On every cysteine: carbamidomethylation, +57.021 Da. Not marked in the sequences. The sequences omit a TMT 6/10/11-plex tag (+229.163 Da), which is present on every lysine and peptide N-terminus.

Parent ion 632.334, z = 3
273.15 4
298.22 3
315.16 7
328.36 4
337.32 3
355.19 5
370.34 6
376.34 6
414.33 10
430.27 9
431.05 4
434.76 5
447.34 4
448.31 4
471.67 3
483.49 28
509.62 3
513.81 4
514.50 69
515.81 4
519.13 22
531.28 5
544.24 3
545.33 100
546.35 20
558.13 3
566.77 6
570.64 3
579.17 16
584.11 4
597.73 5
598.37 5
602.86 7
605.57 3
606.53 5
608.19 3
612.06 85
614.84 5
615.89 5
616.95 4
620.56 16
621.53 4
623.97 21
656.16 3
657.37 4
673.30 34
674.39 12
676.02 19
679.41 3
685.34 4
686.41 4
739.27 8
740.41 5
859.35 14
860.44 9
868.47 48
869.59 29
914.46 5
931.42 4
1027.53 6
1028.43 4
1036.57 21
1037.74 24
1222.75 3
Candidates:
1. ALPLDEPAWQPSGER - 0.99
Calculated monoisotopic mass: 1893.9788 Da | Explained intensity: 70% | Bond coverage: 7 of 14 | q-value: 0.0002 | Species: Paratrimastix pyriformis | Precursor neutral mass: 1893.980 Da | Order not fixed by the main ion series: A1-L2, P3-D5, P11-R15
Annotated peaks:
414.33,b2
430.27,y7^2 or y4-H2O
483.49,b7^2
514.50,y9^2
519.13,b8^2
545.33,y5
546.35,y5 isotope
579.17,y10^2
612.06,b9^2
673.30,y6
674.39,y6 isotope
676.02,b10^2
859.35,y7
860.44,y7 isotope
868.47,b6
869.59,b6 isotope
1027.53,y9
1028.43,y9 isotope
1036.57,b8
1222.75,b9

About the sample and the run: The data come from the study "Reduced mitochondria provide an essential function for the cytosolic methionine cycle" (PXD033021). The sample is from Paratrimastix pyriformis. The sample: material: cells; tmt channels: differential centrifugation subcellular fractions (LOPIT). The proteins underwent trypsin digestion. Peptides were fragmented with CID and the spectra were recorded on Orbitrap Fusion. MS2 resolution: low (0.5 m/z tolerance).